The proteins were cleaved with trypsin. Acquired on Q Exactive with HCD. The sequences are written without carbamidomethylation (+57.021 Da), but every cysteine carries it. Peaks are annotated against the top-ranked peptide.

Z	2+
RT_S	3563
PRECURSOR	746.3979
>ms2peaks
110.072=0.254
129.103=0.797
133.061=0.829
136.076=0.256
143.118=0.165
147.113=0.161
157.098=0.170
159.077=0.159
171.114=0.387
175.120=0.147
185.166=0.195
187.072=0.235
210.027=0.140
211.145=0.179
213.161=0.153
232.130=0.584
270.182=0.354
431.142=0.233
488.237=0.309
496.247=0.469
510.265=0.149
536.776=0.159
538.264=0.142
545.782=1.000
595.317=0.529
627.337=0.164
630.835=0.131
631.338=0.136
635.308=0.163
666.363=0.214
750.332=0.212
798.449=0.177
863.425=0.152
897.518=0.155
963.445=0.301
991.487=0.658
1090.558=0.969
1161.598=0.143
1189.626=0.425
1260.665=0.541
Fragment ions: 133.061 [y1] | 232.130 [y2] | 159.077 [b2] | 538.264 [b5] | 863.425 [b8] | 991.487 [b9] | 496.247 [b9^2] | 1090.558 [b10] | 545.782 [b10^2] | 1189.626 [b11] | 595.317 [b11^2] | 1260.665 [b12] | 630.835 [b12^2] | 536.776 [b10-H2O^2] | 143.118 [int. VA-CO] | 171.114 [int. VA] | 270.182 [int. VVA] | 110.072 [Imm-H] | 631.338 [b12^2 13C]
Call: ASLEHPEVQVVAVN (near certain, 99%)
Formula: C65H106N18O22
Intensity explained: 63%
Cleavages seen: 8 of 13
Neutral mass: 1490.781 Da